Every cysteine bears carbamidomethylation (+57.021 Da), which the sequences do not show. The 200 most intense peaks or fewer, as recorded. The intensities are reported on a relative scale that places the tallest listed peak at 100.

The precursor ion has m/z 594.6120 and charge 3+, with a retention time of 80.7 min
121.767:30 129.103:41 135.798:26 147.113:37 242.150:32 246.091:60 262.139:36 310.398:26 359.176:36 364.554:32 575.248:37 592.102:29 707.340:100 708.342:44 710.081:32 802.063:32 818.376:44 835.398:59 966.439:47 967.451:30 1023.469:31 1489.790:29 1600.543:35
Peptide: MNLSELQMQCTALDK
Conf.: very high, 99%
Runners-up: n/a
PTMs: only the fixed ones | Mass error: -0.9 ppm | Share of listed intensity explained: 63% | Bond coverage: 8 of 14 | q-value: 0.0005 | Taxon: Trichoplusia ni | Order taken from the database: M1-N2, S4-E5, L6-Q7, C10-L13
Fragment ions:
707.34	y(6)
246.09	b(2)
835.40	y(7)
966.44	y(8)
708.34	y(6) iso1
818.38	y(7)-NH3
129.10	y(1)-H2O
575.25	b(5)
147.11	y(1)
359.18	b(3)
262.14	y(2)
242.15	int(LQ)

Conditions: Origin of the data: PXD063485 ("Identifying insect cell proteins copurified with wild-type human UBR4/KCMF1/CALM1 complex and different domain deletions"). The origin of the sample is Trichoplusia ni. Recorded for this sample: strain: High Five cells; material: purified recombinant human UBR4/KCMF1/CALM1 complex with copurified insect proteins; extract: HisTrap affinity and size-exclusion purification. Protein cleavage by trypsin. Measured on Orbitrap Exploris 480 (HCD).